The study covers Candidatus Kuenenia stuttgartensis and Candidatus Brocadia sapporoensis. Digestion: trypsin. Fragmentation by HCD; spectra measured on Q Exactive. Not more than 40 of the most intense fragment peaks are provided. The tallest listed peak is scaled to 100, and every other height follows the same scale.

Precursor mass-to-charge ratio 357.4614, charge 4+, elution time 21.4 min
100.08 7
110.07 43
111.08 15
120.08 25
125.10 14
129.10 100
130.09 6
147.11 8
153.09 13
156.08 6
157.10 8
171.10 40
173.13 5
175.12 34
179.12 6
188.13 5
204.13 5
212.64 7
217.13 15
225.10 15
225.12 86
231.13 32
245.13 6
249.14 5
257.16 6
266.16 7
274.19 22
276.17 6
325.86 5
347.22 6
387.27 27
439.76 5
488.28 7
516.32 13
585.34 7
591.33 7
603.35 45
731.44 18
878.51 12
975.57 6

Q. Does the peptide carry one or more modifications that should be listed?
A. No, none to report.

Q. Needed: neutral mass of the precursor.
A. 1425.816 Da. Working: subtract the proton mass 1.00728 from the m/z, then multiply by 4.

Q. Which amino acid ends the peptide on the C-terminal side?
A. The residue is arginine (R).

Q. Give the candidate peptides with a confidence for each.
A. VKHSPFKSELVR, 99%

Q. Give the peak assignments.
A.
y1: 175.12
y2: 274.19
y3: 387.27
y4: 516.32
y5: 603.35
y6: 731.44
y7: 878.51
y7²⁺: 439.76
y8: 975.57
y8²⁺: 488.28
y8³⁺: 325.86
y2-NH3: 257.16
y5-H2O: 585.34
y10-H2O²⁺: 591.33
b3-H2O: 347.22
int PF-CO: 217.13
int HS: 225.10
int PF: 245.13
int KH: 266.16
int FK: 276.17
immonium H: 110.07
immonium F: 120.08

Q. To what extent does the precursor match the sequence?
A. Calculated m/z: 357.4596; error: +5.1 ppm.

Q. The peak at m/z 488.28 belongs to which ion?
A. Peak m/z 488.28 -> y8²⁺: the last 8 residues (PFKSELVR), charge 2+.

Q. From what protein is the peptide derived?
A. Hydrazine synthase subunit gamma (kuste2860, Q1Q0T3, Kuenenia stuttgartiensis), residues 72 to 83 (shared; other genes: 2).

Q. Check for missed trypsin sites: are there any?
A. Missed cleavages: 2; C-terminal to K2 and K7.